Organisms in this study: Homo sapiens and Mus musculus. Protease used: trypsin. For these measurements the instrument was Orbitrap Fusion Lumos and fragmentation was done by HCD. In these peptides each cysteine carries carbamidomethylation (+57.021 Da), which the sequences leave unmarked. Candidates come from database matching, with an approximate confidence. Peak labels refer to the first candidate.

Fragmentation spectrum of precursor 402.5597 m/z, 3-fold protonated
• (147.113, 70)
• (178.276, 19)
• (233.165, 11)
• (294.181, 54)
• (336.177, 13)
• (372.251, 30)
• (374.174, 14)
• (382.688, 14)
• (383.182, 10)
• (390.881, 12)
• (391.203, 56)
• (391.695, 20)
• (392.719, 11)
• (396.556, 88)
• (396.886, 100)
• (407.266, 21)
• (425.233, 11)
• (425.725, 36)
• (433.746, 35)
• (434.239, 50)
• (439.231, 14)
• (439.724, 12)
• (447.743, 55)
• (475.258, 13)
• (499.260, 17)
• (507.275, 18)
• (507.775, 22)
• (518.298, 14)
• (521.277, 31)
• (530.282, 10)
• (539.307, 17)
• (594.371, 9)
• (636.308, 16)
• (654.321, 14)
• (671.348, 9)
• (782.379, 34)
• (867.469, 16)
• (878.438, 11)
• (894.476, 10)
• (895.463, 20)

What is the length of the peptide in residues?
Residues: 9.

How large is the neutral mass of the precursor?
Result 1204.657 Da; calc: (m/z − 1.00728) × 3.

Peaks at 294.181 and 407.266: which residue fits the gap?
Between the peaks lies a gap of 113.085, matching leucine or isoleucine (L/I), for which the residue mass is 113.084.

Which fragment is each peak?
  147.113 y1 +K
  294.181 y2 +F
  407.266 y3 +L
  475.258 y7(2+)
  539.307 y8(2+) +K
  671.348 b5
  336.177 b5(2+)
  530.282 b8(2+) +QLF
  518.298 y4-17
  654.321 b5-17
  782.379 b6-17
  391.203 b6-18(2+)
  391.695 b6-17(2+)
  894.476 b7-18
  895.463 b7-17
  447.743 b7-18(2+)
  521.277 b8-18(2+)
  396.556 precursor-18(3+)
  396.886 precursor-17(3+)

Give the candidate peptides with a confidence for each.
QKREEQLFK
ID confidence: 0.99
Lower-ranked matches: none in contention

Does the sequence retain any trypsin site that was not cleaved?
The enzyme failed to cut after K2 and R3, giving a count of 2.

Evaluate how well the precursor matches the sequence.
The calculated value is m/z 402.5594, and the resulting error is +0.7 ppm.

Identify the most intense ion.
Ion: precursor-17(3+). m/z: 396.886. Corresponds to the whole peptide after loss of ammonia.

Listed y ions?
y1, y2, y3, y7 and y8.